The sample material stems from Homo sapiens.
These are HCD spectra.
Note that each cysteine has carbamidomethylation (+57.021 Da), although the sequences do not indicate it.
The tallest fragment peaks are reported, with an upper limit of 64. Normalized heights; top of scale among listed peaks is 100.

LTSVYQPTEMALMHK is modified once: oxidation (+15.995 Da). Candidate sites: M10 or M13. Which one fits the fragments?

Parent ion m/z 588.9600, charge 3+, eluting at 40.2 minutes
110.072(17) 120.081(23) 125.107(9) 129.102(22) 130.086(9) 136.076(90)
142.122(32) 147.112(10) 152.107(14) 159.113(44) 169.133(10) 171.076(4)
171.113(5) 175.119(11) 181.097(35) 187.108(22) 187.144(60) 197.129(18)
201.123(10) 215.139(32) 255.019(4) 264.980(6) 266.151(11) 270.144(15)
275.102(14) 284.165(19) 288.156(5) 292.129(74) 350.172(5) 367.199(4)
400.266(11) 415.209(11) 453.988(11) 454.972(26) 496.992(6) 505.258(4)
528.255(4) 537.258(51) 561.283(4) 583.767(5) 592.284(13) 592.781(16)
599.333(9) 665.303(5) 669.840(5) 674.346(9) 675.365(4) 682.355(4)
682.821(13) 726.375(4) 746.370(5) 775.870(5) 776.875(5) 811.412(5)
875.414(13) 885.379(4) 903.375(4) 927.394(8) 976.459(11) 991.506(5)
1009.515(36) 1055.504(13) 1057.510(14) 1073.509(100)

LTSVYQPTEM(ox)ALMHK, modified at M10. The evidence from y3 at 415.209 and y5 at 599.333 fits M10 and not M13.

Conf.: very high
Fragment ions: 1073.509 [y9]; 136.076 [immonium Y]; 292.129 [int YQ]; 187.144 [a2]; 537.258 [y9(2+)]; 159.113 [int SV-CO]; 1009.515 [y9-CH4SO]; 215.139 [b2]; 187.108 [int SV]; 129.102 [y1-H2O]; 197.129 [b2-H2O]; 110.072 [immonium H]; 592.781 [y10-NH3(2+)]; 270.144 [int TSV-H2O]; 1055.504 [y9-H2O]; 592.284 [y10-H2O(2+)]; 875.414 [y7]; 682.821 [y11(2+)]; 415.209 [y3]; 976.459 [y8]; 147.112 [y1]; 599.333 [y5]; 674.346 [b6-H2O]; 130.086 [y1-NH3]; 350.172 [int SVY]; 288.156 [int TSV]; 775.870 [y13(2+)]; 811.412 [y7-CH4SO]; 746.370 [y6]; 528.255 [y9-H2O(2+)]; 505.258 [y9-CH4SO(2+)]